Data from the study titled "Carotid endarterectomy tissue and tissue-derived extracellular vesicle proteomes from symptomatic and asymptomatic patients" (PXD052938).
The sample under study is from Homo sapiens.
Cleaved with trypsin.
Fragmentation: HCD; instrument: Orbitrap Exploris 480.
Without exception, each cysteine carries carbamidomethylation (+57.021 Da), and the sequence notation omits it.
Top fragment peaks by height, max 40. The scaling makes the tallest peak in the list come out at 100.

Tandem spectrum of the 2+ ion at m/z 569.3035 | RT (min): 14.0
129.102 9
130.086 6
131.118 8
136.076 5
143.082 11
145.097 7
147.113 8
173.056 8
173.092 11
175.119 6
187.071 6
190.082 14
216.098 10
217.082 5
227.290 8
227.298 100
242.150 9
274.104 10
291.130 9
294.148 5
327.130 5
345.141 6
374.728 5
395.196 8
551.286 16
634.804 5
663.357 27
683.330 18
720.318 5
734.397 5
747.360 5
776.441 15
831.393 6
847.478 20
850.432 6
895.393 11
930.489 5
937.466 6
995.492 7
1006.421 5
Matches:
* IIHGNQIATNG 85%
Modifications: none | Formula: C48H80N16O16 | Monoisotopic mass: 1136.5938 Da | Share of listed intensity explained: 25% | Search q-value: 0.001 | Protein's organism: Homo sapiens | Measured neutral mass: 1136.592 Da | Residues whose order the peaks leave open: I1-Q6, N10-G11
Labelled peaks: 173.056: y(2)-NH3; 190.082: y(2); 274.104: y(3)-NH3; 291.130: y(3); 345.141: y(4)-NH3; 663.357: b(6); 776.441: b(7); 847.478: b(8)